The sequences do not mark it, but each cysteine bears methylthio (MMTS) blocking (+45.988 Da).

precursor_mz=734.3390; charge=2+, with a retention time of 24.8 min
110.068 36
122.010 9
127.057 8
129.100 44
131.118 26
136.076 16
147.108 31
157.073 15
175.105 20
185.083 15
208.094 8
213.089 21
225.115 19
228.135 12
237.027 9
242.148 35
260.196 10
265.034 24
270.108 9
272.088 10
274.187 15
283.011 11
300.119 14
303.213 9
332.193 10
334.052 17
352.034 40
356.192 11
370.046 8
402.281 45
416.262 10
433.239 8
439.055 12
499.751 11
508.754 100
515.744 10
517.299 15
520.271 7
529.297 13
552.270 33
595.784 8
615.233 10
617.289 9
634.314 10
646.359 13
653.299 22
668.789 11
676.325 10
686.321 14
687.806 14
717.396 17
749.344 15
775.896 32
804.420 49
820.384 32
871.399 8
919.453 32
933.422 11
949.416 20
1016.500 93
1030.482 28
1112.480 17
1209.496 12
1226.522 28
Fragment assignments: y3 332.19; y4 433.24; y5 520.27; y6 634.31; y7 749.34; y8 820.38; y9 949.42; y10 1112.48; y11 1226.52; b2 242.15; b3 356.19; y6-NH3 617.29; y11-NH3 1209.50; y12-H2O++ 668.79; Y immonium 136.08
Candidate: IQNYEADNSTNAK
P(correct): 99%
Modified residues: none | Precursor mass error: -0.2 ppm | Intensity explained: 19% | Bonds covered: 9 of 12 | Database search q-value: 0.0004 | Neutral mass: 1466.663 Da | Order not shown by the fragments: I1-Q2, N11-K13

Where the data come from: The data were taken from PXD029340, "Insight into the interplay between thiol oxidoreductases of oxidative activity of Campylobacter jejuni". Sample origin: Campylobacter jejuni subsp. jejuni 81116. The sample: strain: 81116; genome: CP000814; material: cells; extract: periplasmic proteins (osmotic shock, TCA precipitation); medium: BHI with 5% fetal bovine serum; time: 16-18 h; setting: microaerobic, 37 °C. Protease used: trypsin. Instrument: Q Exactive.